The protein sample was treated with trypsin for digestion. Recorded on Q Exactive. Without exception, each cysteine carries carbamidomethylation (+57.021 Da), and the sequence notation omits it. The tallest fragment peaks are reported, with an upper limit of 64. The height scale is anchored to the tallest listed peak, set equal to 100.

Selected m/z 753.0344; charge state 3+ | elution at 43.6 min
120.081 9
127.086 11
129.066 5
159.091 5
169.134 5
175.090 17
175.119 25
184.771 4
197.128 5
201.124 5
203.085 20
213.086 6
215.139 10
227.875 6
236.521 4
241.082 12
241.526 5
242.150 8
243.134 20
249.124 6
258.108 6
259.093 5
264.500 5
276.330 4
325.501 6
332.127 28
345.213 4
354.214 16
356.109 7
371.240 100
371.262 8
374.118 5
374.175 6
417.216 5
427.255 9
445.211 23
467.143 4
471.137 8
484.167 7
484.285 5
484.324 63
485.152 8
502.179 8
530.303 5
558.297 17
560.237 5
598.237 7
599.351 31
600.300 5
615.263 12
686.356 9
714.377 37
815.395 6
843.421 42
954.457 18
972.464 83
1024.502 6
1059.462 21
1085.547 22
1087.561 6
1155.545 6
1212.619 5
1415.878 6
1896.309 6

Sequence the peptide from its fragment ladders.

With a charge of 3+, the precursor at m/z 753.0344 amounts to 2256.081 Da as a neutral molecule.

We read the y series from the C-terminus, starting from water plus a proton (19.018):
y1 175.119: +156.101 = R
y3 371.240: +196.121 = a gap (could be P + V, in either order)
y4 484.324: +113.084 = L/I
y5 599.351: +115.027 = D
y6 714.377: +115.026 = D
y7 843.421: +129.044 = E
y8 972.464: +129.043 = E
y9 1085.547: +113.083 = L/I
The gap from the last y ion to the whole peptide (MH+) is 1171.54, which corresponds to an open gap

b ladder as read from the N-terminus, with a proton (1.007) as the base:
b2 203.085: +202.078 = a gap (could be A + M, or D + S, or T + T, in either order)
b3 332.127: +129.042 = E
b4 445.211: +113.084 = L/I
b5 558.297: +113.086 = L/I
b6 686.356: +128.059 = Q
b7 815.395: +129.039 = E
b9 1059.462: +244.067 = a gap (could be D + E, in either order)

From b 1059.462, y 1085.547 and the neutral mass: 113.09 = L/I

The steps fix [202.078 Da]ELLQE[244.067 Da]LLEEDDL[196.121 Da]R, where a mass stands for residues that they leave open. L is written for L/I.

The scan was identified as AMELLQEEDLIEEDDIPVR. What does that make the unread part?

202.078 = AM (calculated 202.078)
244.067 = ED (calculated 244.070)
196.121 = PV (calculated 196.121)
The whole peptide comes to 2256.083 Da, against 2256.081 measured.

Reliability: 0.99
Marked peaks:
169.134: internal PV-CO
175.090: a2
175.119: y1
197.128: internal PV
203.085: b2
215.139: internal EL-CO
241.082: internal EE-H2O
242.150: internal LQ
243.134: internal EL
258.108: internal QE
259.093: internal EE
332.127: b3
354.214: y3-NH3
356.109: internal EED-H2O
371.240: y3
374.118: internal EED
374.175: internal MEL
417.216: a4
445.211: b4
484.324: y4
502.179: internal QEED
530.303: a5
558.297: b5
599.351: y5
686.356: b6
714.377: y6
815.395: b7
843.421: y7
954.457: y8-H2O
972.464: y8
1059.462: b9
1085.547: y9